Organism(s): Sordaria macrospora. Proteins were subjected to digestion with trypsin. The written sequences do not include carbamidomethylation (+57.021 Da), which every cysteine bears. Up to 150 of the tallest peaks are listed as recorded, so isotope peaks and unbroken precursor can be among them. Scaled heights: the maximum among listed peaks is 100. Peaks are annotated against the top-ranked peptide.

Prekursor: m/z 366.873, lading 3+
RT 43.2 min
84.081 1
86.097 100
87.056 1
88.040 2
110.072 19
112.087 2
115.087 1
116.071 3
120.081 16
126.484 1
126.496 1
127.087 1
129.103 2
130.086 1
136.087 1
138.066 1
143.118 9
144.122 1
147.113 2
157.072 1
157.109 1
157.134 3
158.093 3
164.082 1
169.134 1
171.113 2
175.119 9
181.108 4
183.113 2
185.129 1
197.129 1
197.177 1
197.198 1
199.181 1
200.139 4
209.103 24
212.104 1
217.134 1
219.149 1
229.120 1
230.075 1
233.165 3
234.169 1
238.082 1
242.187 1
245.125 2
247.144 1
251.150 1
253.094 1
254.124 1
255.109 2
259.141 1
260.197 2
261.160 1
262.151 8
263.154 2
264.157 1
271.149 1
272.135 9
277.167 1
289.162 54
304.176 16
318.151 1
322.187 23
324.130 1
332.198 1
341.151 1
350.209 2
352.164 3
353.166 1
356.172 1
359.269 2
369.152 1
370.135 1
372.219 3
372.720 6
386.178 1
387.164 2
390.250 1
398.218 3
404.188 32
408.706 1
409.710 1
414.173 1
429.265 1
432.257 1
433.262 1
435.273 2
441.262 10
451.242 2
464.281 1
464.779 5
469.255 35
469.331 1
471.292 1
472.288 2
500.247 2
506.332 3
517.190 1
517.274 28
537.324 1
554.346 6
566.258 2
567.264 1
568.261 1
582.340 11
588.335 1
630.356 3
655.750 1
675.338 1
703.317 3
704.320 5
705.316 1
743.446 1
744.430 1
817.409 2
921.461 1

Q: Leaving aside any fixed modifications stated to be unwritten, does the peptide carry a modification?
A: The answer is no.

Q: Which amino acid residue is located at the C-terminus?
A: That is arginine (R).

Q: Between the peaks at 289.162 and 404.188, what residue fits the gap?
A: The two peaks differ by 115.026; this matches aspartate (D), residue mass 115.027.

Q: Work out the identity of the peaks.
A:
  86.097 imm(L/I)
  289.162 y(2)
  469.255 b(4)
  404.188 y(3)
  517.274 y(4)
  209.103 b(2)
  322.187 b(3)
  110.072 imm(H)
  304.176 b(3)-H2O
  120.081 imm(F)
  582.340 b(5)
  441.262 a(4)
  175.119 y(1)
  272.135 y(2)-NH3
  554.346 a(5)
  181.108 a(2)
  630.356 y(5)
  157.134 internal AL-CO
  233.165 internal LF-CO
  158.093 y(1)-NH3
  387.164 y(3)-NH3
  500.247 y(4)-NH3
  88.040 imm(D)
  451.242 b(4)-H2O
  112.087 imm(R-NH3)
  332.198 internal ALF
  87.056 imm(N)
  229.120 internal LD
  259.141 y(4)²⁺
  271.149 y(2)-H2O
  386.178 y(3)-H2O
  185.129 internal AL
  230.075 internal DN
  261.160 internal LF
  157.109 y(1)-H2O
  234.169 internal LF-CO iso1

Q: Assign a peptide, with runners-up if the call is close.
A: HALFLLDNR (confidence 0.99)

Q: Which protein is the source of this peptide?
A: Polyketide synthase (SMACR_03130, A0A8S9A1B2), residues 2150 to 2158 (other genes whose proteins hold it: 1).

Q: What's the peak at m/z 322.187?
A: Peak m/z 322.187 -> b(3): the first 3 residues (HAL), charge 1+.

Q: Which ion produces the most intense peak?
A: Ion imm(L/I) is the peak at m/z 86.097: the immonium ion of leucine or isoleucine.